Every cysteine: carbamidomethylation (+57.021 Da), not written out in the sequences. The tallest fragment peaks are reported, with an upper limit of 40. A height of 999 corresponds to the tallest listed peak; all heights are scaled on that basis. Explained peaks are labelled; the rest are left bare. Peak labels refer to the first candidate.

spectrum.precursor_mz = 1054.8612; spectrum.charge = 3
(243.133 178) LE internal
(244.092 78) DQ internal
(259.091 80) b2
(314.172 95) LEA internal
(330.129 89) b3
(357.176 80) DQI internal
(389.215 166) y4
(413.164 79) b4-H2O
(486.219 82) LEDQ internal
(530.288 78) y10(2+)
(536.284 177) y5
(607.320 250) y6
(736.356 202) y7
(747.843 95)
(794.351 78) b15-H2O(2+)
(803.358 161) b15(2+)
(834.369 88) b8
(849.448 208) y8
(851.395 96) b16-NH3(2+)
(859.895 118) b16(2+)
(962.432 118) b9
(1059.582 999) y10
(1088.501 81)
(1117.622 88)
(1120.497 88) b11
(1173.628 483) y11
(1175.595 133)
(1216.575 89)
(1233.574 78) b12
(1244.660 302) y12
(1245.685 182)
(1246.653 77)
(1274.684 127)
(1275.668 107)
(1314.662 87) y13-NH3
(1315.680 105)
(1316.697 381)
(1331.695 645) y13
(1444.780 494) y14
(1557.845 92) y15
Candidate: EEATSGKMQGTLEDQIISANPLLEAFGNAK
Confidence: secure, 99%
Mods: none
Formula: C135H220N36O49S
Monoisotopic mass: 3161.5551 Da
Matched intensity: 80%
Bonds covered: 17 of 29
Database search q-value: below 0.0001
Measured neutral mass: 3161.562 Da
Order not fixed by the main ion series: T4-M8, G10-T11, E13-Q15, P21-L22, G27-K30

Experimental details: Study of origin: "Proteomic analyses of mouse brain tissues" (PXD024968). The sample under study is from Mus musculus. Tissue proteins run briefly into an SDS-PAGE gel, single band excised, trypsin digested; label-free shotgun LC-MS/MS on a Q Exactive HF; Mascot search against mouse SwissProt. The proteins were cleaved with trypsin. Fragmentation: HCD; instrument: Q Exactive HF.